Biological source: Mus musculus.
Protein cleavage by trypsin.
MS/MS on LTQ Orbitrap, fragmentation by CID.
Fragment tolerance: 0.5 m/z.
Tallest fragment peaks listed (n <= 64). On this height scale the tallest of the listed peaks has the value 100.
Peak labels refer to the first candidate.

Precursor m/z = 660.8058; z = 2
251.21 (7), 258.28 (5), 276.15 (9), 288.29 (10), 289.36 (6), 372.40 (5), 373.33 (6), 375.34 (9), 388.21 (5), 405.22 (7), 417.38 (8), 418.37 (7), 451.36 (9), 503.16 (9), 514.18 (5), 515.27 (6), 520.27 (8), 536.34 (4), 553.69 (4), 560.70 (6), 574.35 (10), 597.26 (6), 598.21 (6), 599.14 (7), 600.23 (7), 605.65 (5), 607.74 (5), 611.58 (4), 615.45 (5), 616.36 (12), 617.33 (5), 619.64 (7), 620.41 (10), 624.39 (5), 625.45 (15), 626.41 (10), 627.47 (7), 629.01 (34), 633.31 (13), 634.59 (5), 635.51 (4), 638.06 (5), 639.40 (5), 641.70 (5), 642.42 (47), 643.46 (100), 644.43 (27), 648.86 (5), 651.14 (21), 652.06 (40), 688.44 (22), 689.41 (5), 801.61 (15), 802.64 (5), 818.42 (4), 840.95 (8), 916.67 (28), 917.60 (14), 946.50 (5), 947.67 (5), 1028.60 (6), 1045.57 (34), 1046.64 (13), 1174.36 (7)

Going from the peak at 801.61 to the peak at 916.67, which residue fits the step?
Difference 115.06, in line with aspartate (D) (residue mass 115.03).

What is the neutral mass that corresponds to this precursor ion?
By the relation M = (m/z − 1.00728) × 2, M is 1319.597 Da.

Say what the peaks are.
m/z 375.34: y3
m/z 574.35: y5
m/z 688.44: y6
m/z 801.61: y7
m/z 916.67: y8
m/z 1045.57: y9
m/z 405.22: b3
m/z 520.27: b4
m/z 633.31: b5
m/z 818.42: b7
m/z 946.50: b8
m/z 388.21: b3-NH3
m/z 503.16: b4-NH3
m/z 615.45: b5-H2O
m/z 616.36: b5-NH3
m/z 276.15: b2 or y2
m/z 652.06: precursor-H2O^2+
m/z 617.33: b5-NH3 isotope
m/z 689.41: y6 isotope
m/z 802.64: y7 isotope
m/z 917.60: y8 isotope
m/z 1046.64: y9 isotope

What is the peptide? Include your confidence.
M[+15.9949]QEDLNAQVEK
Estimated confidence: firm

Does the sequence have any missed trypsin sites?
No site was missed.

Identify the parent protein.
Selenoprotein S (Selenos, Q9BCZ4), residues 89 to 99.